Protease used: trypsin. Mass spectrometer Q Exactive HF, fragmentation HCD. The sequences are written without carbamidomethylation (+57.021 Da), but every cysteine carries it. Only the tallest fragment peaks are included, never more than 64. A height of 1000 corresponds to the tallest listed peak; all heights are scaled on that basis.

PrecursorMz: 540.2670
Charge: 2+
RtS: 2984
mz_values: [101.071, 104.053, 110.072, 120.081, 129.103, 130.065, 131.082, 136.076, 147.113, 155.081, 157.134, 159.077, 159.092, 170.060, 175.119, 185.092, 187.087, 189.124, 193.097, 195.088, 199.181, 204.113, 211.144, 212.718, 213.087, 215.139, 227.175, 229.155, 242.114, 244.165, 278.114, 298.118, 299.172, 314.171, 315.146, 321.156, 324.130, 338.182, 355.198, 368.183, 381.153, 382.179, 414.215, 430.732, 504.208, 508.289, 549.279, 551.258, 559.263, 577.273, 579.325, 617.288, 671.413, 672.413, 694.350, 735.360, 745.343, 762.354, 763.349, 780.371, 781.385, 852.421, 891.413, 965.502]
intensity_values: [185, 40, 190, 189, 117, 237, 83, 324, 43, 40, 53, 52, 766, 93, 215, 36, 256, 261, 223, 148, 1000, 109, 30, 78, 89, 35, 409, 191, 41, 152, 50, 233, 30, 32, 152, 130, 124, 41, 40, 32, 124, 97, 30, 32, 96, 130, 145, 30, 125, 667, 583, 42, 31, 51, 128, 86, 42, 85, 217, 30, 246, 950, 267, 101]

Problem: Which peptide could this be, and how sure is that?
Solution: GHEGPVWQVA (confident)

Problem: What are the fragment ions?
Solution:
101.07 → Q immonium
110.07 → H immonium
159.09 → W immonium
189.12 → y2
195.09 → b2
299.17 → y3-H2O
324.13 → b3
381.15 → b4
382.18 → b7(2+)
414.22 → int. VWQ
549.28 → a6
559.26 → b6-H2O
577.27 → b6
735.36 → a7
745.34 → b7-H2O
763.35 → b7
891.41 → b8

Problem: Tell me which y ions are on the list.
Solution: y2.